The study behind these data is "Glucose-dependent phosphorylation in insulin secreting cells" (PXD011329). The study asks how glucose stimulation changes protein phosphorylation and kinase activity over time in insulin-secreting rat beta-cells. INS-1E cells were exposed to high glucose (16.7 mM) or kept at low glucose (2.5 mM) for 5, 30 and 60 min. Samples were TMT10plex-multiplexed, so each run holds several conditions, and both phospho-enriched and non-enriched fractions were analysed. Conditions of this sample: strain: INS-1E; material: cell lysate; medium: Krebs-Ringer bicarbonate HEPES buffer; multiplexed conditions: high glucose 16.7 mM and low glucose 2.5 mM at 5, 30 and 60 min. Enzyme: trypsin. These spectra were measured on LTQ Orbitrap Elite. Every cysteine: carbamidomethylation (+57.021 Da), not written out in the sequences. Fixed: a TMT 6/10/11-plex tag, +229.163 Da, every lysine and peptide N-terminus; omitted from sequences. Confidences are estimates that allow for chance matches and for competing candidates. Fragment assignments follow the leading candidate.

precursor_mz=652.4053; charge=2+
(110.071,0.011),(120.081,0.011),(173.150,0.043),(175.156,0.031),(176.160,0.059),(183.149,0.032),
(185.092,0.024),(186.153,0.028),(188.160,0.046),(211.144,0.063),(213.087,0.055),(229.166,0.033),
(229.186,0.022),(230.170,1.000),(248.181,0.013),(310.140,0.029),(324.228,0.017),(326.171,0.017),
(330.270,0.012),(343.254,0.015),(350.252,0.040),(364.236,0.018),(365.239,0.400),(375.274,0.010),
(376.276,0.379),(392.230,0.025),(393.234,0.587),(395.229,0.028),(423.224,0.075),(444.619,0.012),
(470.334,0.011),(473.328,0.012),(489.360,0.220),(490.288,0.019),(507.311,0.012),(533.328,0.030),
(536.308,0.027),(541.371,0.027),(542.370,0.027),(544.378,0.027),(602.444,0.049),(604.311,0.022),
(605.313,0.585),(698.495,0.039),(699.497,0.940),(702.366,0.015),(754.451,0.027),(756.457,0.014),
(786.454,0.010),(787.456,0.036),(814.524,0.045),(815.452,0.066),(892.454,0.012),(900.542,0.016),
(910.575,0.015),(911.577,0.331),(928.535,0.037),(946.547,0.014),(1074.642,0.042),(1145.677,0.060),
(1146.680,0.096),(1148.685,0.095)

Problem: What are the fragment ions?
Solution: 376.276 y1 +K, 489.360 y2 +I, 602.444 y3 +L, 699.497 y4 +P, 350.252 y4^2, 814.524 y5 +D, 911.577 y6 +P, 393.234 b1 +Y, 490.288 b2 +P, 605.313 b3 +D, 702.366 b4 +P, 815.452 b5 +L, 928.535 b6 +I, 365.239 a1, 787.456 a5, 900.542 a6, 183.149 PL-CO internal, 185.092 PD-CO internal, 211.144 PL internal, 213.087 PD internal, 310.140 PDP internal, 324.228 PLI internal, 326.171 DPL internal, 423.224 PDPL internal, 536.308 PDPLI internal, 230.170 intact tag

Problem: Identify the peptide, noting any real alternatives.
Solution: YPDPLIK
Assignment confidence: firm, 99%

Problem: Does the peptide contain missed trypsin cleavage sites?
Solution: The peptide contains none.